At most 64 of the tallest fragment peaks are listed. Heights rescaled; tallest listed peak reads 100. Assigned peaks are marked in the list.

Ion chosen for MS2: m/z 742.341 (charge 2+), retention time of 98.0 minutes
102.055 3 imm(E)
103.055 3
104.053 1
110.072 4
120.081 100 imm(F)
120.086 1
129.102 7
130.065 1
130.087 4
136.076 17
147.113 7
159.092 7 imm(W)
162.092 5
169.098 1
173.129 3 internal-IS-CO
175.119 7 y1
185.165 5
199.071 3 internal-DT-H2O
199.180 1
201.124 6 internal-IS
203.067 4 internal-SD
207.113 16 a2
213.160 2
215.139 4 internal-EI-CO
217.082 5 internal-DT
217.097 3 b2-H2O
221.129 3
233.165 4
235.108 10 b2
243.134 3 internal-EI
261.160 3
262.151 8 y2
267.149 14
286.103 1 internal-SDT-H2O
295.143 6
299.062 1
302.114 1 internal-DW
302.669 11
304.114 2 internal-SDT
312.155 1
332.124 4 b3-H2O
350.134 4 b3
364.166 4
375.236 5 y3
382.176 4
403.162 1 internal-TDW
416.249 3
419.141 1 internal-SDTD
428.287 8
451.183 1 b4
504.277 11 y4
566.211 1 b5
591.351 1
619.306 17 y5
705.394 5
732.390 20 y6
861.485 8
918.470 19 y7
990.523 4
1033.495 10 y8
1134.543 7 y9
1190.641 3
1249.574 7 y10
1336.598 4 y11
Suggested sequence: FSDTDWLDEISR, 0.99
Mods: none
Matched intensity: 68%
Order not fixed by the main ion series: none
Apparently also in the isolation window: FFSLEGVNYPALK, charge 2, m/z 742.90; its peaks: 147.113 y1, 295.143 b2, 382.176 b3, 428.287 y4, 591.351 y5, 705.394 y6, 861.485 y8, 990.523 y9, 1190.641 y11

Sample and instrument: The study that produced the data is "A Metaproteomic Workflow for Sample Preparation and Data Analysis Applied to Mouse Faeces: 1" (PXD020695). Sample details: organism: mouse gut metagenome; material: faeces. Protease for the digest: trypsin. Instrument: Q Exactive HF, HCD.